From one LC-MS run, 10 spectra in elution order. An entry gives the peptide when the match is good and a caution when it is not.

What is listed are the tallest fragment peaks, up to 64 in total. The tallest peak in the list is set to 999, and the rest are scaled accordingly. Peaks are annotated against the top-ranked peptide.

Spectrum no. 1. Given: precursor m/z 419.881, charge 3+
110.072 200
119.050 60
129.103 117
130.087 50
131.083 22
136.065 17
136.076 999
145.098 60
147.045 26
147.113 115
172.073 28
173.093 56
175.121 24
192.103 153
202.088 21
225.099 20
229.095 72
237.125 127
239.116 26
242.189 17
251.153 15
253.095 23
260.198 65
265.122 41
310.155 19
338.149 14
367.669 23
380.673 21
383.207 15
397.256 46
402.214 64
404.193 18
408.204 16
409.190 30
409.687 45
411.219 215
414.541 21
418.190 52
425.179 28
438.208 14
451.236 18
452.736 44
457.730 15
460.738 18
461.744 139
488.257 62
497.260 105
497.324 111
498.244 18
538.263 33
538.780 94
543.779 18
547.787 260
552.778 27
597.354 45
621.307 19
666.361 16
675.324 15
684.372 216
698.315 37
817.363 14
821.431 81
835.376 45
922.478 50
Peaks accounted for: 147.113 is y1 +K; 260.198 is y2 +L; 397.256 is y3 +H; 684.372 is y6 +SAE; 821.431 is y7 +H; 411.219 is y7^2; 922.478 is y8 +T; 461.744 is y8^2; 497.260 is y9^2 +A; 547.787 is y10^2 +T; 265.122 is b2 +YT; 129.103 is y1-H2O; 130.087 is y1-NH3; 242.189 is y2-H2O; 666.361 is y6-H2O; 402.214 is y7-H2O^2; 452.736 is y8-H2O^2; 488.257 is y9-H2O^2; 538.780 is y10-H2O^2; 237.125 is a2; 145.098 is TA-CO internal; 173.093 is TA internal; 225.099 is HS internal; 239.116 is TH internal; 251.153 is HL internal; 310.155 is ATH internal; 338.149 is AEH internal; 425.179 is HSAE internal; 110.072 is immonium H; 136.076 is immonium Y
Best hit: YTATHSAEHLK (firm, 99%)

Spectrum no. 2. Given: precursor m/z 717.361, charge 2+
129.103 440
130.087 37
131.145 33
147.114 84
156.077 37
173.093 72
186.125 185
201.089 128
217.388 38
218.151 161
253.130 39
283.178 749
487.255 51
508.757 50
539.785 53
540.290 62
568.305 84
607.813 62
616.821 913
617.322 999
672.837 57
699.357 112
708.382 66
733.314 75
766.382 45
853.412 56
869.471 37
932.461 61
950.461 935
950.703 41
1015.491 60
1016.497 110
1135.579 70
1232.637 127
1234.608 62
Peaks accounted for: 147.114 is y1 +K; 218.151 is y2 +A; 766.382 is y8; 853.412 is y9 +S; 950.461 is y10 +P; 539.785 is y11^2 +K; 1135.579 is y12 +G; 1232.637 is y13 +P; 616.821 is y13^2; 201.089 is b2 +AE; 129.103 is y1-H2O; 130.087 is y1-NH3; 932.461 is y10-H2O; 607.813 is y13-H2O^2; 672.837 is y14-NH3^2; 173.093 is a2; 186.125 is GK internal; 283.178 is PGK internal; 540.290 is y11^2 isotope; 617.322 is y13^2 isotope
Best hit: AEPGKPSGFASADAK picked at isotope +1 (firm, 99%)

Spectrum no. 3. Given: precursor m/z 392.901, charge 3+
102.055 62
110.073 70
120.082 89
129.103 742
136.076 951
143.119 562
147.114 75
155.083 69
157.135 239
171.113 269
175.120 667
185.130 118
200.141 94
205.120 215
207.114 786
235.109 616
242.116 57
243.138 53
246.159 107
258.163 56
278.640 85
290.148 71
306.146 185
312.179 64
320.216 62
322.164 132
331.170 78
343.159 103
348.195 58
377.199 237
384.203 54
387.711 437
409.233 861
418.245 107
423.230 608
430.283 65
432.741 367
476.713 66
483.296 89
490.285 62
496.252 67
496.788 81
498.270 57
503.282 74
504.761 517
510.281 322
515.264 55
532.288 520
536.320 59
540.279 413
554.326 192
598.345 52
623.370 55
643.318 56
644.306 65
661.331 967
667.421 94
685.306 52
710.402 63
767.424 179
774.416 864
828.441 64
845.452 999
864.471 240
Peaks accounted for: 175.120 is y1 +R; 312.179 is y2 +H; 409.233 is y3 +P; 205.120 is y3^2; 510.281 is y4 +T; 623.370 is y5 +I; 710.402 is y6 +S; 767.424 is y7 +G; 864.471 is y8 +P; 432.741 is y8^2; 496.788 is y9^2 +K; 185.130 is b2 +LA; 554.326 is b6; 667.421 is b7 +I; 536.320 is b6-H2O; 157.135 is a2; 242.116 is PGS internal; 110.073 is immonium H
Best hit: LAKPGSITPHR (firm, 99%)

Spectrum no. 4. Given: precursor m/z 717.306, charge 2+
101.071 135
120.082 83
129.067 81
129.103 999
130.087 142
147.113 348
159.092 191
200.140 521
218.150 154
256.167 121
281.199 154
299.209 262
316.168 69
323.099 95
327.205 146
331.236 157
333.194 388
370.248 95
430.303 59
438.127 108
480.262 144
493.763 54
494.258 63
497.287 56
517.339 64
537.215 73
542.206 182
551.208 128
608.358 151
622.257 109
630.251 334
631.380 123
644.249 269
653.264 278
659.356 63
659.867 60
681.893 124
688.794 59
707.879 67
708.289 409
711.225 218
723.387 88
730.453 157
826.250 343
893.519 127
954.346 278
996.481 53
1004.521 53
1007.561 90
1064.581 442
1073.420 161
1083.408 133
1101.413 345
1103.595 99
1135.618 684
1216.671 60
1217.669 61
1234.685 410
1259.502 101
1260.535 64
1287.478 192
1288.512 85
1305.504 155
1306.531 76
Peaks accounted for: 147.113 is y1 +K; 333.194 is y2 +W; 480.262 is y3 +F; 608.358 is y4 +K; 723.387 is y5 +D; 996.481 is y8 +SAD; 688.794 is y12^2; 129.067 is b2 +GA; 323.099 is b4 +GD(na); 438.127 is b5 +D; 711.225 is b8 +SAD; 826.250 is b9 +D; 954.346 is b10 +K; 1101.413 is b11 +F; 551.208 is b11^2; 1287.478 is b12 +W; 644.249 is b12^2; 129.103 is y1-H2O; 130.087 is y1-NH3; 316.168 is y2-NH3; 1288.512 is y11-NH3; 1083.408 is b11-H2O; 542.206 is b11-H2O^2; 101.071 is a2; 1073.420 is a11; 1259.502 is a12; 120.082 is immonium F; 159.092 is immonium W
Best hit: GAGDDSADDKFWK with a sodium ion in place of a proton (+21.982 Da) (unlocalised) (good, 90%)

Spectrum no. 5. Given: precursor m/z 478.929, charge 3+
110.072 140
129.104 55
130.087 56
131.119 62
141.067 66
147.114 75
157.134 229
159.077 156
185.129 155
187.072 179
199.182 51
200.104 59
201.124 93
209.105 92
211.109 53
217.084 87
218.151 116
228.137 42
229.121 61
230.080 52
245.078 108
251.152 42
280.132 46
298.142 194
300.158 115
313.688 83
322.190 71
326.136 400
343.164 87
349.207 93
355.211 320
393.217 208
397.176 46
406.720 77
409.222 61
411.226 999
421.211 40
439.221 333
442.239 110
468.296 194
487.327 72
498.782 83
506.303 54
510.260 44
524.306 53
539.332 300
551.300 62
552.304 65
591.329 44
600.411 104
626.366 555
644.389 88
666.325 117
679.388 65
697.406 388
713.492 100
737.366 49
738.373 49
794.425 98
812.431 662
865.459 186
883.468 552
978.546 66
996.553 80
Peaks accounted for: none
Best hit: no reliable match

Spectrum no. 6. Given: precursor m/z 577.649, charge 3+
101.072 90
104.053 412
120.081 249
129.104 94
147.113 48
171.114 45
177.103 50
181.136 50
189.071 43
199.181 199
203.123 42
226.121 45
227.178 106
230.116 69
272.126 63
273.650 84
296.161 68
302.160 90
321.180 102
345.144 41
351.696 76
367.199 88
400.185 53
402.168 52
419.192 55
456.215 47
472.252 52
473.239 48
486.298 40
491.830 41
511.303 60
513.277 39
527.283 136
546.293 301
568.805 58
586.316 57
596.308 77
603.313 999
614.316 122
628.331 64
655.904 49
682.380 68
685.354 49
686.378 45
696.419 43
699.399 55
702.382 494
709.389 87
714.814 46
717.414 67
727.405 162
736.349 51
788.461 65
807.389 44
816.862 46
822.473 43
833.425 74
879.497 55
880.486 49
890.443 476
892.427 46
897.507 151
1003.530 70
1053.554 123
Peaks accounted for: 147.113 is y1 +K; 321.180 is y3 +SS; 546.293 is y5 +PQ; 273.650 is y5^2; 603.313 is y6 +G; 302.160 is y6^2; 702.382 is y7 +V; 351.696 is y7^2; 833.425 is y8 +M; 890.443 is y9 +G; 1003.530 is y10 +I; 227.178 is b2 +LI; 628.331 is b6; 727.405 is b7 +V; 897.507 is b9 +IG; 129.104 is y1-H2O; 685.354 is y7-NH3; 709.389 is b7-H2O; 822.473 is b8-H2O; 879.497 is b9-H2O; 880.486 is b9-NH3; 199.181 is a2; 171.114 is IG internal; 189.071 is GM internal; 226.121 is PQ internal; 230.116 is TQ internal; 272.126 is DGV internal; 345.144 is TQD internal; 400.185 is QDGV internal; 402.168 is TQDG internal; 101.072 is immonium Q; 104.053 is immonium M
Best hit: LITQDGVIGMVGPQSSK picked at isotope +1 (firm, 99%)

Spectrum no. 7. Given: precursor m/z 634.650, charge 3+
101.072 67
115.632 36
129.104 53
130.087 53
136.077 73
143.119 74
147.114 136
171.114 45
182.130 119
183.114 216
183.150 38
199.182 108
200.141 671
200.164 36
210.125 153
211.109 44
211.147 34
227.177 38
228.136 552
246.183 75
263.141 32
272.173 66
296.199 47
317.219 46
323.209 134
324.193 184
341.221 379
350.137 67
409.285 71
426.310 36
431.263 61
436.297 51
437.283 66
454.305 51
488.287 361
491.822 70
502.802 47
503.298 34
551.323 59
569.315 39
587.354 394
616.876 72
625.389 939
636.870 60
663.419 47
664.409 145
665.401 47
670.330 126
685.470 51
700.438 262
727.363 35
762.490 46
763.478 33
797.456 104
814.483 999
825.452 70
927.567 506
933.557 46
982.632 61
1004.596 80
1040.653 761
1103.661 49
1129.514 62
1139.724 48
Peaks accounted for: none
Best hit: unknown

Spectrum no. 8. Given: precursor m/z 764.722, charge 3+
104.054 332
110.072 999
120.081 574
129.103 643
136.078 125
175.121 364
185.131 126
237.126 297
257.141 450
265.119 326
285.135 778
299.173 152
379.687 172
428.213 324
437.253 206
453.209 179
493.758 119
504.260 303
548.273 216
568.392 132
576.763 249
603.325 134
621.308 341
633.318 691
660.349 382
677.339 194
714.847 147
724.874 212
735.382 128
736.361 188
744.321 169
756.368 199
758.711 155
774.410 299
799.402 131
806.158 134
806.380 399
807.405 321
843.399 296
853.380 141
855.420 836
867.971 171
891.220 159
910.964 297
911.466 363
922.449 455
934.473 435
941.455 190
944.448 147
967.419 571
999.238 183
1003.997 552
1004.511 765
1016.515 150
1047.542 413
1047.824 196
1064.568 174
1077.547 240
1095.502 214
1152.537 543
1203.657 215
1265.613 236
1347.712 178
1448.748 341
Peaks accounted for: 175.121 is y1 +R; 677.339 is y5; 806.380 is y6 +E; 934.473 is y7 +K; 1047.542 is y8 +L; 1203.657 is y10 +GV; 1347.712 is y12 +GS; 1448.748 is y13 +T; 724.874 is y13^2; 774.410 is y14^2 +V; 910.964 is y16^2 +SW; 1003.997 is y17^2 +W; 1077.547 is y18^2 +F; 285.135 is b2 +HF; 744.321 is b5 +WSW; 843.399 is b6 +V; 944.448 is b7 +T; 453.209 is b3-H2O; 799.402 is b14-NH3^2; 257.141 is a2; 758.711 is p-NH3^3; 104.054 is immonium M; 110.072 is immonium H; 120.081 is immonium F; 911.466 is y16^2 isotope
Best hit: HFWSWVTGSGVLKEEMLER picked at isotope +1 (firm, 99%)

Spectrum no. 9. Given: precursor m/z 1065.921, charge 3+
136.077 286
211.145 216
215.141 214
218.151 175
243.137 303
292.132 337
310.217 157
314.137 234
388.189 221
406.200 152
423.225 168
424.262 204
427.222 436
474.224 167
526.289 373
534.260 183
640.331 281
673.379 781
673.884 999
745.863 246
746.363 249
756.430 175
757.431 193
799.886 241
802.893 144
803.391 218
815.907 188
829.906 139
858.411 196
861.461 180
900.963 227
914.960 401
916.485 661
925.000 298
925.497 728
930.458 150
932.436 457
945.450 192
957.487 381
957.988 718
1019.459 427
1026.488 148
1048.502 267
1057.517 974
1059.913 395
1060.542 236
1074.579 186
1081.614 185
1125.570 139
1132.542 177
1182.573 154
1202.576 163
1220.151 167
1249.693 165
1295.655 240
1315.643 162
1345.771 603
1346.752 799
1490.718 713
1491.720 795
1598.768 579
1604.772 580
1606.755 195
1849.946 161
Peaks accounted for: 218.151 is y2 +AK; 756.430 is y7; 1345.771 is y13; 673.379 is y13^2; 292.132 is b2 +QY; 1074.579 is b8; 861.461 is b14^2; 1849.946 is b15 +Q; 925.497 is b15^2; 1220.151 is b21^2; 388.189 is b3-NH3; 957.487 is b7-H2O; 916.485 is b15-H2O^2; 1059.913 is p-NH3^3; 136.077 is immonium Y; 673.884 is y13^2 isotope; 757.431 is y7 isotope
Best hit: QYLRDWLVSIGFN(deam)KQPPAPNLPQDVVAK picked at isotope +1 (speculative, 30%); alternatively QYLRDWLVSIGFNKQPPAPN(deam)LPQDVVAK picked at isotope +1 (speculative, 20%); alternatively QYLRDWLVSIGFNKQPPAPNLPQDVVAK picked at isotope +2 (speculative, 10%); alternatively another sequence or form (tentative, 40%)
The 1 Da shift has two readings: isotope or deamidation.

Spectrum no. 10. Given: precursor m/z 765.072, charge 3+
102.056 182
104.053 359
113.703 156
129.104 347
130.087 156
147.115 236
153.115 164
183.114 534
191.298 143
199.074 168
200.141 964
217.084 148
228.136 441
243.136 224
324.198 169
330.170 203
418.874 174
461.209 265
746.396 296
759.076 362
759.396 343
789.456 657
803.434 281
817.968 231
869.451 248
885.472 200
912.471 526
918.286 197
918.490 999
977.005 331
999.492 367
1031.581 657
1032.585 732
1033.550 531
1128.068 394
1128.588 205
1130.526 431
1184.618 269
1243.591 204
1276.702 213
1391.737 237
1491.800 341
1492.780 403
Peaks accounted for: 147.115 is y1 +K; 789.456 is y7; 918.490 is y8 +E; 1031.581 is y9 +I; 1491.800 is y13; 746.396 is y13^2; 228.136 is b2 +QV; 129.104 is y1-H2O; 130.087 is y1-NH3; 324.198 is b3-NH3; 999.492 is b9-H2O; 1130.526 is b10-H2O; 1243.591 is b11-H2O; 200.141 is a2; 759.076 is p-NH3^3; 199.074 is ES-H2O internal; 217.084 is ES internal; 243.136 is LE internal; 330.170 is LES internal; 461.209 is LESM internal; 102.056 is immonium E; 104.053 is immonium M; 1032.585 is y9 isotope
Best hit: QVLESMITDMLIESEANKLK picked at isotope +1 (good, 90%)

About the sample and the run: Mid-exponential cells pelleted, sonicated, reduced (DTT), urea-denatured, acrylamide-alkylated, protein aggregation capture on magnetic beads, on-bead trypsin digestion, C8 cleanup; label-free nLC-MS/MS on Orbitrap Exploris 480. Recorded for this sample: material: cells; genotype: wild type; treatment: electron donor: ethanol; dose: 20 mM; medium: sulfate basal medium with cobalt and vitamin B12; time: mid-exponential phase. Proteins were digested with trypsin. These are HCD spectra acquired on Orbitrap Exploris 480.